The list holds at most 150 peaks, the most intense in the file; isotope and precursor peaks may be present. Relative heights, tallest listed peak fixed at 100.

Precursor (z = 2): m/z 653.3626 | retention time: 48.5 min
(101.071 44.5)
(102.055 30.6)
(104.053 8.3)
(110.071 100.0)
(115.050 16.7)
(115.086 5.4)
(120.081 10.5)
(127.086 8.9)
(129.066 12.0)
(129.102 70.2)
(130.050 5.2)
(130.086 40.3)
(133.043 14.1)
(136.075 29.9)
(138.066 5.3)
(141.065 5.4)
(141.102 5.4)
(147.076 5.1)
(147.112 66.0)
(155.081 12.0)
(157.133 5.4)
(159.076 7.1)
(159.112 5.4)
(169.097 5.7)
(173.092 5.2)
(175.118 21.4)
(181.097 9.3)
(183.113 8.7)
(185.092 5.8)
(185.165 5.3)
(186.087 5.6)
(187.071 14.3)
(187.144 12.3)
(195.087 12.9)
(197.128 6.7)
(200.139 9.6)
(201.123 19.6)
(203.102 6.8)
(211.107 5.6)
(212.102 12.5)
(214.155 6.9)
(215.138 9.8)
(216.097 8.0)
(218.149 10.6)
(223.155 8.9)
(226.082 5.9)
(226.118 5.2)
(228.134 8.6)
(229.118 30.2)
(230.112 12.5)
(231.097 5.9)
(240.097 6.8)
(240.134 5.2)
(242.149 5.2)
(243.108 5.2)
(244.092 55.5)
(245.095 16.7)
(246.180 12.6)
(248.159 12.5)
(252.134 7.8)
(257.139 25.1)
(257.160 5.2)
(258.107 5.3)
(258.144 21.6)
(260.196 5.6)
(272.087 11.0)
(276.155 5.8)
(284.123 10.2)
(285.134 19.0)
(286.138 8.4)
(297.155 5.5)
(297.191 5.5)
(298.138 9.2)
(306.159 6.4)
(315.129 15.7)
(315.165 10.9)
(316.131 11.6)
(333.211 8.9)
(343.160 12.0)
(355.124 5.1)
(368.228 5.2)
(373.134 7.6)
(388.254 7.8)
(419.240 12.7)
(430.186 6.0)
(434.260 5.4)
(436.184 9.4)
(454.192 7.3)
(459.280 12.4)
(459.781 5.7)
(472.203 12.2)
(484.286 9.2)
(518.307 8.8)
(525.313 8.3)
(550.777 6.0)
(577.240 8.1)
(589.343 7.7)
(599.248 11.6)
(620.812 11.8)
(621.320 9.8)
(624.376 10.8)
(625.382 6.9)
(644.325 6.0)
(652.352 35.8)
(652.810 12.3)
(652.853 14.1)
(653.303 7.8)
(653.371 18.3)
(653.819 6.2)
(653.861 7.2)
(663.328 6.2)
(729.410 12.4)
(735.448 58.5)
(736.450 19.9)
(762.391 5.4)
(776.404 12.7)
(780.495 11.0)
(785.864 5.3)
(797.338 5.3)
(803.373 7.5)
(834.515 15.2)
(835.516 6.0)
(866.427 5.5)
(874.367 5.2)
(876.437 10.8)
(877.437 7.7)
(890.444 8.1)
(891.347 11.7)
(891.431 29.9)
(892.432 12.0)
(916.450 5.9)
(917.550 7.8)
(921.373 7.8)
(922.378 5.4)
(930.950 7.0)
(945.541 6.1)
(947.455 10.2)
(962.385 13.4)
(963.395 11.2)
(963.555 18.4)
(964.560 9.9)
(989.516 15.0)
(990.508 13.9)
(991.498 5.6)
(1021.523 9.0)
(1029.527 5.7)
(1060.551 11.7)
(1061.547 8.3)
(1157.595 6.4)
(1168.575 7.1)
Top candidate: GGEVEVPLHAVAK
Conf.: very strong
Calculated mass: 1304.7089 Da
Share of listed intensity explained: 37%
Bonds covered: 9 of 12
Source protein: Ubiquitin carboxyl-terminal hydrolase CYLD (cyldl, A0A671XIW4)
Species: Sparus aurata
Neutral mass: 1304.711 Da
Assignments:
147.112 → y1
218.149 → y2
388.254 → y4
525.313 → y5
735.448 → y7
368.228 → y7++
834.515 → y8
963.555 → y9
115.050 → b2
244.092 → b3
343.160 → b4
472.203 → b5
129.102 → y1-H2O
130.086 → y1-NH3
200.139 → y2-H2O
201.123 → y2-NH3
945.541 → y9-H2O
226.082 → b3-H2O
454.192 → b5-H2O
216.097 → a3
315.165 → a4
242.149 → int. AVA
286.138 → int. GEV
419.240 → int. PLHA
518.307 → int. PLHAV
589.343 → int. PLHAVA
102.055 → Imm-E
110.071 → Imm-H
245.095 → b3 13C
736.450 → y7 13C
835.516 → y8 13C
964.560 → y9 13C

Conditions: Taxonomy: Sparus aurata. The sample: material: skin mucus; treatment: hypoxia. Digested with trypsin. The measurements were made on Q Exactive.